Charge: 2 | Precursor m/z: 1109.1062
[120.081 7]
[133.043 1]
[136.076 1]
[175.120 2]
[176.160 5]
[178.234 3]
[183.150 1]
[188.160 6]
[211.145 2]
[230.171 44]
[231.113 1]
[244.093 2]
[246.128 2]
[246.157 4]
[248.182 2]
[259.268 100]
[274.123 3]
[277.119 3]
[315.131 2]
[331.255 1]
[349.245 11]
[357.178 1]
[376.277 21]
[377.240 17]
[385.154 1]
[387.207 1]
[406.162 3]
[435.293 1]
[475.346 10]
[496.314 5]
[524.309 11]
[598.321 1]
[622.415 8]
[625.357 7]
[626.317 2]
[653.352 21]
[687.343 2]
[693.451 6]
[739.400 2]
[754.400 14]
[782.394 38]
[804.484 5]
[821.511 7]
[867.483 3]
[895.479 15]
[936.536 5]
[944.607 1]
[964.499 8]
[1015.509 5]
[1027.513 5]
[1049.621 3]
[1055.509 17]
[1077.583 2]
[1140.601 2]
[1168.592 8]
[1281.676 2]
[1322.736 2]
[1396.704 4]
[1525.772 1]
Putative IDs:
1) (tmt)-FFEEIC(cam)LLDQAFVK(tmt), probability 99%
Elemental formula: C99[13C]8H163N19[15N]2O27S
Monoisotopic mass: 2216.1957 Da
Error: +1.0 ppm
Share of listed intensity explained: 67%
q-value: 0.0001
From protein: Elongation factor Ts (tsf, P80700)
Location: 234-247
Organism: Bacillus subtilis
Identified fragments: y1 at 376.277, y2 at 475.346, y3 at 622.415, y4 at 693.451, y5 at 821.511, y6 at 936.536, y7 at 1049.621, y9 at 1322.736, b1 at 377.240, b2 at 524.309, b3 at 653.352, b4 at 782.394, b5 at 895.479, b6 at 1055.509, b7 at 1168.592, b8 at 1281.676, b9 at 1396.704, y5-NH3 at 804.484, a1 at 349.245, a2 at 496.314, a3 at 625.357, a4 at 754.400, a5 at 867.483, a6 at 1027.513, a7 at 1140.601, internal DQ at 244.093, internal IC(cam)-CO at 246.128, internal IC(cam) at 274.123, internal FE at 277.119, internal DQA at 315.131, internal LDQ at 357.178, internal IC(cam)L at 387.207, internal FEE at 406.162, immonium F at 120.081, immonium C(cam) at 133.043, intact tag at 230.171

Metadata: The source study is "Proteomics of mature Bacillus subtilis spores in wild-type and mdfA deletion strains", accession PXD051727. Organism: Bacillus subtilis PY79. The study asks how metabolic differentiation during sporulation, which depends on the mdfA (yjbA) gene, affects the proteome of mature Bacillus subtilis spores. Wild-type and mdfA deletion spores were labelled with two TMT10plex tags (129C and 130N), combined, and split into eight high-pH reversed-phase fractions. Sample details: strain: PY79; material: mature spores; extract: high pH reversed-phase peptide fraction; fraction: 6. Protein digestion was performed with trypsin. Mass spectrometer used: Orbitrap Fusion.